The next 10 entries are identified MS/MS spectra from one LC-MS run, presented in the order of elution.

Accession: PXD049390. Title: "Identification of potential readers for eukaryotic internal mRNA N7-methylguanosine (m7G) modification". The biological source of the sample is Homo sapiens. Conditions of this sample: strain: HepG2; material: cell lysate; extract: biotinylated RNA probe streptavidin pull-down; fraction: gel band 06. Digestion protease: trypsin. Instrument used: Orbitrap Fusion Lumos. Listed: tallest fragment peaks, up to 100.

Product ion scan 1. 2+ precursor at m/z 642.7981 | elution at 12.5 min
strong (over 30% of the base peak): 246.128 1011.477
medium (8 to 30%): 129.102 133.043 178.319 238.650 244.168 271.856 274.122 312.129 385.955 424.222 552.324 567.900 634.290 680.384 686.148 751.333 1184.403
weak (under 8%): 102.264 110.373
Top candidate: C[Carbamidomethyl]ISEDQKYGGK
P(correct): 0.90
Modifications: carbamidomethylation on C1 | Monoisotopic mass: 1283.5816 Da | Organism: Homo sapiens
What each peak is: 129.10 [y1-H2O] | 133.04 [a1] | 246.13 [a2] | 274.12 [b2] | 424.22 [y4] | 552.32 [y5] | 634.29 [p-NH3 2+] | 680.38 [y6] | 1011.48 [y9]

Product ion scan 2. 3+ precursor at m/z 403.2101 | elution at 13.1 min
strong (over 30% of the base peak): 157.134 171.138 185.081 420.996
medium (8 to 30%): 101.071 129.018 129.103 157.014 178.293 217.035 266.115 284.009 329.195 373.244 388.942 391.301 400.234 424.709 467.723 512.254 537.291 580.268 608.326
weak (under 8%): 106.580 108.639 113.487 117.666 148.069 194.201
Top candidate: AISAQEAHAPGR
P(correct): 0.90
Modifications: none | Monoisotopic mass: 1206.6105 Da | Organism: Homo sapiens
What each peak is: 101.07 [Imm-Q] | 157.13 [a2] | 329.20 [y3] | 400.23 [y4] | 424.71 [y8-NH3 2+] | 512.25 [y10 2+] | 537.29 [y5] | 608.33 [y6]

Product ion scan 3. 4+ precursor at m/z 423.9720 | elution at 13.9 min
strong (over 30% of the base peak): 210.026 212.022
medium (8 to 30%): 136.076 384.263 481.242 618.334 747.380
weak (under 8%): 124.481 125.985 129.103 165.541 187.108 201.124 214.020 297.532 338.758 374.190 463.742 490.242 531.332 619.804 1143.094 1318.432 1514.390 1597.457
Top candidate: KALAAGGYDVEKNNSR
P(correct): 0.90
Modifications: none | Monoisotopic mass: 1691.8591 Da | Organism: Homo sapiens
What each peak is: 136.08 [Imm-Y] | 374.19 [y6 2+] | 384.26 [b4] | 481.24 [y8 2+] | 490.24 [y4] | 618.33 [y5] | 619.80 [y11 2+] | 747.38 [y6]

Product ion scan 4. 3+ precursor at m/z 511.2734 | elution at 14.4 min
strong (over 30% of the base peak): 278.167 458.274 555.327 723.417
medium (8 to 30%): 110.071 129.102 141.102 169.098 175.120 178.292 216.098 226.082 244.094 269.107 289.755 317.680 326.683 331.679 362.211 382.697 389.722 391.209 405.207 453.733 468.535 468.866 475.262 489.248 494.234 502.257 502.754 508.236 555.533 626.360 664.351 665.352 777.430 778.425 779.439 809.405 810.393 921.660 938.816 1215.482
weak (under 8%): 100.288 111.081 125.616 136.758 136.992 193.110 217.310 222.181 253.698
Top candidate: HMKPSVEPAPPVSR
P(correct): 0.90
Modifications: none | Monoisotopic mass: 1530.7977 Da | Organism: Homo sapiens
What each peak is: 110.07 [Imm-H] | 141.10 [int(PA-CO)] | 169.10 [int(PA)] | 175.12 [y1] | 269.11 [b2] | 278.17 [y5 2+] | 331.68 [b6-H2O 2+] | 362.21 [y7 2+] | 405.21 [b7 2+] | 453.73 [b8 2+] | 458.27 [y4] | 489.25 [b9 2+] | 555.33 [y5] | 626.36 [y6] | 723.42 [y7] | 809.41 [b7]

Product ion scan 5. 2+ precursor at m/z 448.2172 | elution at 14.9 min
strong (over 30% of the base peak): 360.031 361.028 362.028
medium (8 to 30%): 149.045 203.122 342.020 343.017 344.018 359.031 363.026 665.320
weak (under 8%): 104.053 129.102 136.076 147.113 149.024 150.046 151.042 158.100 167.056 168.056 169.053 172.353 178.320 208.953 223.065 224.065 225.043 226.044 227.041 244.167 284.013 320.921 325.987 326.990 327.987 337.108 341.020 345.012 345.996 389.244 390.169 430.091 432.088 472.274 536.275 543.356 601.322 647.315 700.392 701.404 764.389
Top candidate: MVEM[Oxidation]LEK
P(correct): 0.90
Modifications: oxidation on M4 | Monoisotopic mass: 894.4191 Da | Organism: Homo sapiens
What each peak is: 104.05 [Imm-M] | 129.10 [y1-H2O] | 147.11 [y1] | 203.12 [a2] | 389.24 [y3] | 536.28 [y4] | 601.32 [y5-CH4SO] | 647.32 [y5-H2O] | 665.32 [y5] | 700.39 [y6-CH4SO] | 764.39 [y6]

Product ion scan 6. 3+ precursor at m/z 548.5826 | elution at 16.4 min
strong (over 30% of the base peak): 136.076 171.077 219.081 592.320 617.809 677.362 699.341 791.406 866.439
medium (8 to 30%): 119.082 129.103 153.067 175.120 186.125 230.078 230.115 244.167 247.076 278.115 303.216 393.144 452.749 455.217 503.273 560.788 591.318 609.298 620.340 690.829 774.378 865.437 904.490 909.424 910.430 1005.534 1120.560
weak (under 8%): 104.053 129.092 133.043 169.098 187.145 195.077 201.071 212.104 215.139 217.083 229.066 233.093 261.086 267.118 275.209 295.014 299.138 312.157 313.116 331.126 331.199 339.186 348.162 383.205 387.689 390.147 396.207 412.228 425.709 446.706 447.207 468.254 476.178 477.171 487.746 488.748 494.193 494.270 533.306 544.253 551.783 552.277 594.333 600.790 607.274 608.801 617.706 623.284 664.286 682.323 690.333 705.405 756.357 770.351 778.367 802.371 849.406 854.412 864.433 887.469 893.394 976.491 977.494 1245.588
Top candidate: DMYNDTLNGSTEKR
P(correct): 0.99
Modifications: none | Monoisotopic mass: 1642.7257 Da | Organism: Homo sapiens
What each peak is: 104.05 [Imm-M] | 136.08 [Imm-Y] | 175.12 [y1] | 187.15 [int(TL-CO)] | 215.14 [int(TL)] | 217.08 [int(DT)] | 219.08 [a2] | 229.07 [b2-H2O] | 230.08 [int(ND)] | 247.08 [b2] | 278.12 [int(YN)] | 303.22 [y2] | 313.12 [int(NDT-H2O)] | 331.13 [int(NDT)] | 339.19 [y6 2+] | 387.69 [y7-NH3 2+] | 393.14 [int(YND)] | 396.21 [y7 2+] | 452.75 [y8 2+] | 494.19 [int(YNDT)] | 494.27 [y9-H2O 2+] | 503.27 [y9 2+] | 533.31 [y4] | 551.78 [y10-H2O 2+] | 552.28 [y10-NH3 2+] | 560.79 [y10 2+] | 608.80 [y11-H2O 2+] | 609.30 [y11-NH3 2+] | 617.81 [y11 2+] | 620.34 [y5] | 677.36 [y6] | 690.33 [y12-H2O 2+] | 690.83 [y12-NH3 2+] | 699.34 [y12 2+] | 774.38 [y7-NH3] | 791.41 [y7] | 887.47 [y8-NH3] | 904.49 [y8] | 1005.53 [y9] | 1120.56 [y10]
Looks chimeric with: TQC[Carbamidomethyl]IPYSPK, charge 2, m/z 547.27; its peaks: 230.12 [b2] | 244.17 [y2] | 331.20 [y3] | 390.15 [b3] | 591.32 [y5] | 864.43 [y7]

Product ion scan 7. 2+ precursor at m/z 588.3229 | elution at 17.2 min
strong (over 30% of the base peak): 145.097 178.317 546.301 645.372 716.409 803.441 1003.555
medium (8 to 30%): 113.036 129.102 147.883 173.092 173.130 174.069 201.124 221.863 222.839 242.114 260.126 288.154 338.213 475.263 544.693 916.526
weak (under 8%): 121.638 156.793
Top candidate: TASLGGGSRLEK
P(correct): 0.90
Modifications: none | Monoisotopic mass: 1174.6306 Da | Organism: Homo sapiens
What each peak is: 129.10 [y1-H2O] | 145.10 [a2] | 173.09 [b2] | 173.13 [int(SL-CO)] | 201.12 [int(SL)] | 242.11 [b3-H2O] | 260.13 [b3] | 803.44 [y8] | 916.53 [y9] | 1003.56 [y10]

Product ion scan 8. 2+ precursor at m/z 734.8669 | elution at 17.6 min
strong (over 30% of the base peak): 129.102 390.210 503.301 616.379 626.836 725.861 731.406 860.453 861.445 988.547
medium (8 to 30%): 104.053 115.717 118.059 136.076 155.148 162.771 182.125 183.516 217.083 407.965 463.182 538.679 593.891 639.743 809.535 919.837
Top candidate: EEWRHLDLSQR
P(correct): 0.90
Modifications: none | Monoisotopic mass: 1467.7219 Da | Organism: Homo sapiens
What each peak is: 390.21 [y3] | 503.30 [y4] | 725.86 [p-H2O 2+] | 731.41 [y6]

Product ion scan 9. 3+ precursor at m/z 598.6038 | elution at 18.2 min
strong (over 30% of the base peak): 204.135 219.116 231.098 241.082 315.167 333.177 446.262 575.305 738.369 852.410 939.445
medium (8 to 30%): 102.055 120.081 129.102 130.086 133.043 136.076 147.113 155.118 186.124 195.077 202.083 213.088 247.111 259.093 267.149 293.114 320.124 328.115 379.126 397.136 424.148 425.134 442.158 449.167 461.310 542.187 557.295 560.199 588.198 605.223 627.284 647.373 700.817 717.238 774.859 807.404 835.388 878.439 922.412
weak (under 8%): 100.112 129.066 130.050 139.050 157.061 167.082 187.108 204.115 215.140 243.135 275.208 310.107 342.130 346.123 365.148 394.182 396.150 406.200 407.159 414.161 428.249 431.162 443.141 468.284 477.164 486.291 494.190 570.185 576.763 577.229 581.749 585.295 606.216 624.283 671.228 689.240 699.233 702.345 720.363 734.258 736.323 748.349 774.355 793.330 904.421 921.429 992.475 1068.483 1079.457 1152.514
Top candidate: M[Oxidation]VFFTC[Carbamidomethyl]NAC[Carbamidomethyl]GESVKK
P(correct): 0.90
Modifications: oxidation on M1, carbamidomethylation on C6 and carbamidomethylation on C9 | Monoisotopic mass: 1792.7946 Da | Organism: Homo sapiens
What each peak is: 102.06 [Imm-E] | 120.08 [Imm-F] | 129.10 [y1-H2O] | 130.09 [y1-NH3] | 133.04 [Imm-C(cam)] | 147.11 [y1] | 219.12 [a2] | 247.11 [b2] | 275.21 [y2] | 394.18 [b3] | 461.31 [y4] | 576.76 [y10 2+] | 624.28 [b5-H2O] | 627.28 [y11 2+] | 647.37 [y6] | 700.82 [y12 2+] | 774.36 [y13 2+] | 774.86 [y13 2+ M+1] | 807.40 [y7] | 878.44 [y8] | 992.48 [y9] | 1152.51 [y10]

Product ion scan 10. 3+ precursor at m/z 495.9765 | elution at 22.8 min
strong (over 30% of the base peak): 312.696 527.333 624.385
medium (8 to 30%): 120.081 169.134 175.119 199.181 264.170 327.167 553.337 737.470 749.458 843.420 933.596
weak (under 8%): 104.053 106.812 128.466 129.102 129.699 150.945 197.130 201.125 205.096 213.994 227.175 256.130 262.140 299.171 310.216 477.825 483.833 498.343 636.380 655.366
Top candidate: IITGPAPVLPPAALR
P(correct): 0.90
Modifications: none | Monoisotopic mass: 1484.9079 Da | Organism: Homo sapiens
What each peak is: 169.13 [int(PV-CO)] | 175.12 [y1] | 197.13 [int(PV)] | 199.18 [a2] | 227.18 [b2] | 256.13 [int(TGP)] | 264.17 [y5 2+] | 310.22 [b3-H2O] | 312.70 [y6 2+] | 327.17 [int(TGPA)] | 527.33 [y5] | 553.34 [b6] | 624.39 [y6] | 737.47 [y7] | 749.46 [b8] | 933.60 [y9]